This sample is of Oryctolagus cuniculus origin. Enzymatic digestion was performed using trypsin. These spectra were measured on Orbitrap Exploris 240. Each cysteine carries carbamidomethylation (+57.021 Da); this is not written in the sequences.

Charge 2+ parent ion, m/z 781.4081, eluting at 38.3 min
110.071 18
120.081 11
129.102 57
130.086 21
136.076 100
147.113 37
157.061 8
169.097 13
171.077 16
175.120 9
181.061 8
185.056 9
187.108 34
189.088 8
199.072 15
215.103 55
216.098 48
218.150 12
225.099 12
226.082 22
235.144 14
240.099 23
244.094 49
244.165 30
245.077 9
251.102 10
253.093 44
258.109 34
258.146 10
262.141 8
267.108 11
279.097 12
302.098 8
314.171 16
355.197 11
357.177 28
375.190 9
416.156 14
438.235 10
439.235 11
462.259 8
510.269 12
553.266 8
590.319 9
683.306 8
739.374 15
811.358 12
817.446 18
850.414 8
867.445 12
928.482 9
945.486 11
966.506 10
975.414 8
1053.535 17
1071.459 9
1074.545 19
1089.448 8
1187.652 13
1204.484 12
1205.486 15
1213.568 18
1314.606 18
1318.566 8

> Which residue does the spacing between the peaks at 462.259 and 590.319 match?
Gap of 128.060 observed, consistent with residue mass 128.059 for glutamine (Q).

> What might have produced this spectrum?
STSVIEQGGIQTVDK
Estimated probability: 0.99
Alternative assignments: -

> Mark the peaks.
y1-H2O+ at 129.102 | y1-NH3+ at 130.086 | y1+ at 147.113 | b2-H2O+ at 171.077 | b2+ at 189.088 | b3-H2O+ at 258.109 | y2+ at 262.141 | b4-H2O+ at 357.177 | b4+ at 375.190 | y4+ at 462.259 | y5+ at 590.319 | y8+ at 817.446 | y9-NH3+ at 928.482 | y10+ at 1074.545
Probably co-isolated: VDVYDEGSYTCSVQTQHEPK, charge 3, m/z 781.35; its peaks: b2+ at 215.103 | y2+ at 244.165 | b3+ at 314.171 | y4+ at 510.269 | y6+ at 739.374 | y8+ at 966.506 | y9+ at 1053.535 | y10+ at 1213.568